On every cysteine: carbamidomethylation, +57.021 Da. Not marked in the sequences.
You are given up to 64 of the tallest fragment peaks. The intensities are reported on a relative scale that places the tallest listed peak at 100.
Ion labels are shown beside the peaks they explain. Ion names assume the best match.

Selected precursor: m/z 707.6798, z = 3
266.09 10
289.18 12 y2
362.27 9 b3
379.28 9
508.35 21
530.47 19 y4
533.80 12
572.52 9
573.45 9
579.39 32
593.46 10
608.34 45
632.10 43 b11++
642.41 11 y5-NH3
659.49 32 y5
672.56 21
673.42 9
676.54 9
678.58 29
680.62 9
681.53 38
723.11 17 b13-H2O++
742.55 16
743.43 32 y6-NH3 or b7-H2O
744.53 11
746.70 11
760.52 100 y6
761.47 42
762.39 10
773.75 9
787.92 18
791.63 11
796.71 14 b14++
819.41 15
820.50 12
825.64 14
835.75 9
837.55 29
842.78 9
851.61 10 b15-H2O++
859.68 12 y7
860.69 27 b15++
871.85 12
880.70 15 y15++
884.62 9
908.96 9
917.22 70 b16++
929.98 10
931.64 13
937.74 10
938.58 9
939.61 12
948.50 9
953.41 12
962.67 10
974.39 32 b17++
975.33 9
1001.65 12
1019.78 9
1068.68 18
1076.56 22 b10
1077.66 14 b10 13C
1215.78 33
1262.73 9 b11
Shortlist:
1. VFDPKSSEADWVTEQLNR: very high
Modified residues: none; Bonds covered: 9 of 17; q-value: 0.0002; Observed mass: 2120.018 Da; Residues whose order the peaks leave open: V1-D3, P4-D10

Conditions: Sample species: Ovis aries. The protein sample was treated with trypsin for digestion. Tandem mass spectra were obtained on LTQ Orbitrap Velos. Low-resolution MS/MS; allow 0.5 m/z on fragment masses.